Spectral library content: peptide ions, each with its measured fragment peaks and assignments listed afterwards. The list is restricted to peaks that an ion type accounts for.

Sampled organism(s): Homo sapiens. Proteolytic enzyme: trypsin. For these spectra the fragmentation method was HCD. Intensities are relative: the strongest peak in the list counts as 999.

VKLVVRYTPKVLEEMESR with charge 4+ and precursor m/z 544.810
- 136.076:174 <immonium Y>
- 175.119:167 <y1>
- 228.171:88 <b2>
- 262.151:314 <y2>
- 391.193:95 <y3>
- 519.828:81 <b9-H2O²⁺>
- 520.045:61 <y17⁴⁺>
- 520.322:70 <b9-NH3²⁺>
- 522.235:278 <y4>
- 528.831:188 <b9²⁺>
- 612.663:266 <y15³⁺>
- 650.357:999 <y16³⁺>
- 651.274:264 <y5>
- 693.051:230 <y17³⁺>
- 693.389:520 <y17³⁺ 13C>
- 780.316:486 <y6>
- 893.409:440 <y7>
- 992.473:242 <y8>
Confidence in the match: almost certain, 99%